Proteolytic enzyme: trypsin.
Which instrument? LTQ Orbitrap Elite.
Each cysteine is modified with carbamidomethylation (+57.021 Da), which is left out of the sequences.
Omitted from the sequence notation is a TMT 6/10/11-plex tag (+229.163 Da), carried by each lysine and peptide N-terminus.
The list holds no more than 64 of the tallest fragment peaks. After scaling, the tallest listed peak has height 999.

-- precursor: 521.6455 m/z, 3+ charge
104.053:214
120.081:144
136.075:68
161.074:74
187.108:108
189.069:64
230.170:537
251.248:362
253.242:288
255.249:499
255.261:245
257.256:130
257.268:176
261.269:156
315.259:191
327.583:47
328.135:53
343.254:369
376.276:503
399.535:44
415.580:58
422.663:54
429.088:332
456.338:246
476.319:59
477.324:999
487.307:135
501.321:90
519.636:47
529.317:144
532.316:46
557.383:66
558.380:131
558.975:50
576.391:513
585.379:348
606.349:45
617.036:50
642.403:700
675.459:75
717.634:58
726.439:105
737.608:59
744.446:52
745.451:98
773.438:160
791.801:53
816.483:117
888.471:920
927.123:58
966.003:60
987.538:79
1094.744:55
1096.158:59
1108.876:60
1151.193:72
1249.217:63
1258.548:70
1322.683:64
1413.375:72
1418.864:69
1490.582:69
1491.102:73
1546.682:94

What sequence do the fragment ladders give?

Precursor (3+) at m/z 521.6455: neutral mass 1561.915 Da.

y ladder (C-terminus first), start = water + proton (19.018):
y1 376.276: +357.258 = K(+229.16)
y2 477.324: +101.048 = T
y3 576.391: +99.067 = V
y4 675.459: +99.068 = V
Gap from the last y ion to MH+: 887.46 = a gap, left open

From the N-terminus, the b series, with one proton (1.007) as its origin:
b1 343.254: +342.247 = L/I with the terminal +229.16
b2 456.338: +113.084 = L/I
b3 585.379: +129.041 = E
b4 642.403: +57.024 = G
b5 773.438: +131.035 = M
b6 888.471: +115.033 = D
b7 987.538: +99.067 = V
Delta mass, final b ion to full peptide (MH+ minus water): 557.37 = a gap, left open

Result: ILEGMDVVTK, 1561.916 Da (calculated). The ladders do not distinguish L from I.

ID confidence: almost certain
Identified fragments:
477.324  y(2)+
888.471  b(6)+
642.403  b(4)+
230.170  cleaved tag
576.391  y(3)+
376.276  y(1)+
343.254  b(1)+
585.379  b(3)+
456.338  b(2)+
104.053  Imm-M
315.259  a(1)+
773.438  b(5)+
558.380  y(3)-H2O+
745.451  a(5)+
987.538  b(7)+
675.459  y(4)+
161.074  int(GM-CO)
557.383  a(3)+
189.069  int(GM)